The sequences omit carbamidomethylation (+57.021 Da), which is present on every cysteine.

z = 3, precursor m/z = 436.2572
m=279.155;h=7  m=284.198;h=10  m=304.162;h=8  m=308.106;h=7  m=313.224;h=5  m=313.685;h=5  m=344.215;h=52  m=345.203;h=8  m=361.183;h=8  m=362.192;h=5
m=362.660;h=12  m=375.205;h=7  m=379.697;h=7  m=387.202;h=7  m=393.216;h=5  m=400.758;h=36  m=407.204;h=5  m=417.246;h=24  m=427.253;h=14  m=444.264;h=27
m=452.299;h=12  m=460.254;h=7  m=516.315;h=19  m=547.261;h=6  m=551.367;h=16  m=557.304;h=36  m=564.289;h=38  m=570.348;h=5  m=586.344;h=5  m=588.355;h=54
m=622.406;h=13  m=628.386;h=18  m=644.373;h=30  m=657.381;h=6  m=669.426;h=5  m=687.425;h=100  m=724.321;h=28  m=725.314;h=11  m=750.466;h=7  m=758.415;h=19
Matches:
* RPVVVAQPVEGR	confident
Elemental formula: C57H99N19O16; Intensity explained: 15%; Cleavages seen: 6 of 11; Taxon: Myxococcus xanthus; Residues whose order the peaks leave open: R1-V4, E10-R12
Ion assignments:
279.155 → y(5)++
361.183 → y(3)
452.299 → b(4)
460.254 → y(4)
551.367 → b(5)
557.304 → y(5)
622.406 → b(6)
750.466 → b(7)

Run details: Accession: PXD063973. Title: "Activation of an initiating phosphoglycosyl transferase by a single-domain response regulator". Biological source: Myxococcus xanthus DK 1622. Digestion: trypsin. Instrument used: Orbitrap Exploris 480. Fragmentation used: HCD.